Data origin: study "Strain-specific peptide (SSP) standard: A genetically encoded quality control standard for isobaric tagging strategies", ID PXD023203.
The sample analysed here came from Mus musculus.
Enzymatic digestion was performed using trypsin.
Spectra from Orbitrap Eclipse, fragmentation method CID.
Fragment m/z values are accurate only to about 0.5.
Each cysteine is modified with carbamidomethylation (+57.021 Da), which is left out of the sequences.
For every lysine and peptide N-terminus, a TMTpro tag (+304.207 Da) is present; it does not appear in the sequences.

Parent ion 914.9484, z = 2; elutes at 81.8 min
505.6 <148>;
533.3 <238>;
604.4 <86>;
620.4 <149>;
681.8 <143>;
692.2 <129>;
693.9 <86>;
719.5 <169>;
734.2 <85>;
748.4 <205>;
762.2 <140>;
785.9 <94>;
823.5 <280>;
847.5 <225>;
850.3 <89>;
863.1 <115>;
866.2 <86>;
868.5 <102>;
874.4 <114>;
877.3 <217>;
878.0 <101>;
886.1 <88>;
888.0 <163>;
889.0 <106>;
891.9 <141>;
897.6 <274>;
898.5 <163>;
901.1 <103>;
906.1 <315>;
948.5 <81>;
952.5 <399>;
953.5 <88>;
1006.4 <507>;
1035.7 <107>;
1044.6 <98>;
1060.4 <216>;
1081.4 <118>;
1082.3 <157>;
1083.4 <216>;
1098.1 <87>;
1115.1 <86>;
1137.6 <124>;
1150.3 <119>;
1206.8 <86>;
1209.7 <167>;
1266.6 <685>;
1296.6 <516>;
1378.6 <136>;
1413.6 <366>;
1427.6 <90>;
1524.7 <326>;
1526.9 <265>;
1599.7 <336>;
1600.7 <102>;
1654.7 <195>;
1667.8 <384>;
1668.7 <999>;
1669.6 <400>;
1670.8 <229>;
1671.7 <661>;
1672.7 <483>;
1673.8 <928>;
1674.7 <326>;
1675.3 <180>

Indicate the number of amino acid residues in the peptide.
Number of residues: 12.

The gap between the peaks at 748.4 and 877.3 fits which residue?
Gap 128.9: glutamate (E), residue mass 129.0.

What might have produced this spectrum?
PMSQEEMEFIQR [99%]

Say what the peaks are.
{"b2": 533.3, "b3": 620.4, "b4": 748.4, "y6": 823.5, "b5": 877.3, "precursor-H2O 2+": 906.1, "y7": 952.5, "y7 isotope": 953.5, "b6": 1006.4, "y8": 1081.4, "b7": 1137.6, "y9": 1209.7, "b8": 1266.6, "y10": 1296.6, "b9": 1413.6, "y11": 1427.6, "b11": 1654.7}